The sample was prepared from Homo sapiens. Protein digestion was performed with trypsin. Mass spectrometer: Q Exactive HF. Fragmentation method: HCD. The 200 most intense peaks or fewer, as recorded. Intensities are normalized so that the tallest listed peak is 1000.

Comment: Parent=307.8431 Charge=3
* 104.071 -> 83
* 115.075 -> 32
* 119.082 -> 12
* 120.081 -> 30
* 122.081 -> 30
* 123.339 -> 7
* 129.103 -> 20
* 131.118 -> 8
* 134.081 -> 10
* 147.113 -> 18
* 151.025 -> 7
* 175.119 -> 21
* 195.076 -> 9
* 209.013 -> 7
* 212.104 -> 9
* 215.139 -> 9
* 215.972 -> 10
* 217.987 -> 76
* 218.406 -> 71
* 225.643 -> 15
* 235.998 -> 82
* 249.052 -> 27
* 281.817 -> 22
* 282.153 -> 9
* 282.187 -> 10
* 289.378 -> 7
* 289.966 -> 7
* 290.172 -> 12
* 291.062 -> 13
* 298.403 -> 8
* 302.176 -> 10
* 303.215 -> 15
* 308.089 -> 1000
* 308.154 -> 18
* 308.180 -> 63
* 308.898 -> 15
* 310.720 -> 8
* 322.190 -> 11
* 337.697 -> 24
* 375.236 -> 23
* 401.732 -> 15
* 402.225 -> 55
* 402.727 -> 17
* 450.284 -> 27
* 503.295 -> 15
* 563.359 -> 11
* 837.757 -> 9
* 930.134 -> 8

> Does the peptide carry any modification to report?
None.

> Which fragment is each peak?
{"120.081": "imm. F", "129.103": "y1-H2O", "147.113": "y1", "212.104": "b2-H2O", "225.643": "y3²⁺", "282.187": "y4²⁺", "303.215": "y2", "337.697": "y5-H2O²⁺", "401.732": "y6-H2O²⁺", "402.225": "y6-NH3²⁺", "402.727": "y6-NH3²⁺+i", "450.284": "y3", "563.359": "y4"}

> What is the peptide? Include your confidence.
TQELFRK
Assignment confidence: 90%

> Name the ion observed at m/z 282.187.
Peak m/z 282.187 -> y4²⁺: the last 4 residues (LFRK), charge 2+.